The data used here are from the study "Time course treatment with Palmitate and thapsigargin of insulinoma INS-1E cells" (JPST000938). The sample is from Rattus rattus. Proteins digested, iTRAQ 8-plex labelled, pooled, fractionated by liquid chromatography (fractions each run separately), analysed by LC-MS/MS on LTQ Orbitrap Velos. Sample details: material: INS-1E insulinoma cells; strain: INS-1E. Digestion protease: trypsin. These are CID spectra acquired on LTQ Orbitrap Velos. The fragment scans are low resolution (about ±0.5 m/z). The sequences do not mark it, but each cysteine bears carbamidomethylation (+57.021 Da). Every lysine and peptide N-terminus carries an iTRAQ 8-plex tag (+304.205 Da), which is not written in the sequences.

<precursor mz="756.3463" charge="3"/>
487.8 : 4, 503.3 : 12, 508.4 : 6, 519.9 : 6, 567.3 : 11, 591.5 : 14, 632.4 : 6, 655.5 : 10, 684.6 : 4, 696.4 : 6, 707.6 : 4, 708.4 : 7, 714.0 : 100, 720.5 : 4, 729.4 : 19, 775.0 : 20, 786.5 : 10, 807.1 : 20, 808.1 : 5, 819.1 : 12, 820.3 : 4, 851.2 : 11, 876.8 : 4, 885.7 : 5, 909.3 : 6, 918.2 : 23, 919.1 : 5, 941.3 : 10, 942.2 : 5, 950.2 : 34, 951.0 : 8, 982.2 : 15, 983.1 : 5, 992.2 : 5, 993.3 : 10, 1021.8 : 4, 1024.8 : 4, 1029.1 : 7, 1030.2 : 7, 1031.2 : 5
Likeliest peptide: M(+15.99)DEARDNACNDM(+15.99)GK
Match confidence: fairly high, 90%
Molecular formula: C74[13C]14H147N27[15N]2O34S3; Calculated mass: 2266.0238 Da; Neutral mass: 2266.017 Da; Residues whose order the peaks leave open: M1-D2, A4-D6, N7-D11, G13-K14
Annotation:
  508.4 y2+ +GK
  655.5 y3+ +M(+15.99)
  786.5 y11++
  851.2 y12++ +E
  567.3 b2+ +M(+15.99)D
  696.4 b3+ +E
  519.9 b6++ +ARD
  807.1 b11++